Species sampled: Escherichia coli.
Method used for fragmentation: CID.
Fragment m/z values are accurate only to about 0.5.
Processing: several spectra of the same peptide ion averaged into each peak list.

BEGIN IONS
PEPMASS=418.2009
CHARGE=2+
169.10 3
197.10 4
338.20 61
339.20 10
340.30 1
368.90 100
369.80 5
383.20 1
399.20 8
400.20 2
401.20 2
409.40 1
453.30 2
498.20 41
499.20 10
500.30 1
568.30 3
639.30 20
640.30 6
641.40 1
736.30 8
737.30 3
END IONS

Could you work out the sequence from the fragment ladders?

Precursor neutral mass is 834.387 Da (m/z 418.2009, charge state 2+).

Starting from water plus a proton (19.018), the y series reads from the C-terminus:
y2 338.20: +319.18 = a gap that fits R + Y (order open)
y3 453.30: +115.10 = D
y4 568.30: +115.00 = D
y5 639.30: +71.00 = A
y6 736.30: +97.00 = P
From the last y ion to the intact peptide (MH+): 99.09 = V

Start at 1.007 (a proton) and follow the b series from the N-terminus:
b2 197.10: +196.09 = a gap that fits P + V (order open)
b? 383.20: +186.10 = a gap that fits W, or A + D, or E + G, or S + V (order open)
b? 498.20: +115.00 = D
Whole peptide (MH+, less water) minus the last b ion: 319.18 = a gap that fits R + Y (order open)

Partial sequence: VPADD{319.18}.

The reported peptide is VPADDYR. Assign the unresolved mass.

Gap 319.18 -> YR (319.164)
Peptide mass: 834.387 Da (calculated).

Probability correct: 99%
Fragment matches:
a2 169.10
b2 197.10
y2 338.20
y6^2 368.90
b4 383.20
y3 453.30
b5 498.20
b5+i 499.20
y4 568.30
y5 639.30
y5+i 640.30
y6 736.30
y6+i 737.30